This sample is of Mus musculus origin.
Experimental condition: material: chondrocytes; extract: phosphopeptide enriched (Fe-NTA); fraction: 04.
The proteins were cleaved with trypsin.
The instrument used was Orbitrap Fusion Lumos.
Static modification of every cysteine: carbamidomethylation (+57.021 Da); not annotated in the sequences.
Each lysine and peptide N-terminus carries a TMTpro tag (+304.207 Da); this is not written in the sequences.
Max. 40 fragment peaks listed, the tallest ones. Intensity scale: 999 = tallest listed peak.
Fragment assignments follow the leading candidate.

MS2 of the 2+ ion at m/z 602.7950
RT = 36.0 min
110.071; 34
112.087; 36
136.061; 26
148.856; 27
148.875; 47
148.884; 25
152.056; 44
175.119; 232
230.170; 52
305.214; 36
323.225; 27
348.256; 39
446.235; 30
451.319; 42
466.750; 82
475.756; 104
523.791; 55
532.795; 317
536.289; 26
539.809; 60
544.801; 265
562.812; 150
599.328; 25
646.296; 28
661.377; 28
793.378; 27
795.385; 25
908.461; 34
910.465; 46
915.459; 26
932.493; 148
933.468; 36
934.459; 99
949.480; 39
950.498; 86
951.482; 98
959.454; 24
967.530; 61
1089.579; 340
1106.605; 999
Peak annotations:
175.119 → y1
446.235 → y4
915.459 → b5
646.296 → y6-98
661.377 → b3-98
932.493 → b6-98
466.750 → b6-98(2+)
112.087 → imm. R-17
305.214 → whole tag
What it could be:
1) RMS[Phospho]VGDR - high, 90%
Modified residues: phosphorylation on S3
Chemical formula: C39[13C]7H83N14[15N]2O17PS
Monoisotopic mass: 1203.5756 Da
Mass error: -0.1 ppm
Share of listed intensity explained: 16%
Species: Mus musculus
Observed mass: 1203.575 Da
Residues whose order the peaks leave open: R1-S3, V4-G5